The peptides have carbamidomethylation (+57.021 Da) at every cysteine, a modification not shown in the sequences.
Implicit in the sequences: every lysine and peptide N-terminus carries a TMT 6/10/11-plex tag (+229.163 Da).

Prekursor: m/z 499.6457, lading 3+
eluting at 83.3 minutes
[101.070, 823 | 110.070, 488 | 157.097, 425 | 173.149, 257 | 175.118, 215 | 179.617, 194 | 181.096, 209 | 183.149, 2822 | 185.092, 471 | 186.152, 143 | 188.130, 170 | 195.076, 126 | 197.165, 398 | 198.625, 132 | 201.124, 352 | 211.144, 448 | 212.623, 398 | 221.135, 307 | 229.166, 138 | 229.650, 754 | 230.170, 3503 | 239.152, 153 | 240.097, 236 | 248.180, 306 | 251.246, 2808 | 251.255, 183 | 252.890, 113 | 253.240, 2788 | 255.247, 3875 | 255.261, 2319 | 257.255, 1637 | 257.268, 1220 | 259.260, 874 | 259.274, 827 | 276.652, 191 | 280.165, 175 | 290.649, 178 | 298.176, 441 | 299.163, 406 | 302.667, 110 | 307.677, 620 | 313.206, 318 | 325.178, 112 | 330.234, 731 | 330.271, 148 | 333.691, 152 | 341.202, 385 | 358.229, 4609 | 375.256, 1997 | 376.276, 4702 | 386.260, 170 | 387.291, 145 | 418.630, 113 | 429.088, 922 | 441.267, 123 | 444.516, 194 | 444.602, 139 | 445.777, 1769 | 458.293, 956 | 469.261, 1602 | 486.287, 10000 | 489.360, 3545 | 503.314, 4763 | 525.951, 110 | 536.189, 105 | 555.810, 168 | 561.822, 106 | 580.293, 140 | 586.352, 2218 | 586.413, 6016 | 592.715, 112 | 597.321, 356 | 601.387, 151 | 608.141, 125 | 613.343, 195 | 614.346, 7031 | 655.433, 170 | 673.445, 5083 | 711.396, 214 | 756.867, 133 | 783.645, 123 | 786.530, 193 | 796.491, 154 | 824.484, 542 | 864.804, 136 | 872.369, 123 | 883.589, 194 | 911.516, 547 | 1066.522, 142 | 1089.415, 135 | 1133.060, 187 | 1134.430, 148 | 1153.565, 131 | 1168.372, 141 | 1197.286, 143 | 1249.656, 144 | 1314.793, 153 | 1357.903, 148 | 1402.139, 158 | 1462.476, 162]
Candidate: QQQPISPLK, 99%
Modified residues: only the fixed ones
Elemental formula: C62[13C]8H119N15[15N]2O18
Matched intensity: 61%
Residues whose order the peaks leave open: none
Interpreted peaks: 101.070 is imm(Q); 157.097 is internal SP-28; 183.149 is internal PI-28; 185.092 is internal SP; 201.124 is internal IS; 211.144 is internal PI; 230.170 is cleaved tag; 280.165 is internal PIS-18; 298.176 is internal PIS; 330.234 is a(1); 358.229 is b(1); 376.276 is y(1); 458.293 is a(2); 469.261 is b(2)-17; 486.287 is b(2); 489.360 is y(2); 586.352 is a(3); 586.413 is y(3); 597.321 is b(3)-17; 614.346 is b(3); 655.433 is y(4)-18; 673.445 is y(4); 711.396 is b(4); 786.530 is y(5); 796.491 is a(5); 824.484 is b(5); 883.589 is y(6); 911.516 is b(6)

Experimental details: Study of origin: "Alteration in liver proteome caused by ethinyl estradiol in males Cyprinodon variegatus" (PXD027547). Source species: Cyprinodon variegatus. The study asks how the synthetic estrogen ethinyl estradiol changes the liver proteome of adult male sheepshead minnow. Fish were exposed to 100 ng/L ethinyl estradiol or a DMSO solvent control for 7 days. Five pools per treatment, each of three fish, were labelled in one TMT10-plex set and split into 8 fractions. Recorded for this sample: run type: fraction series; material: liver; sex: male; TMT mix: 5 ethinyl estradiol 100 ng/L pools and 5 solvent control (DMSO) pools; time: 7 days exposure. enzyme=trypsin. Data acquired on LTQ Orbitrap Elite.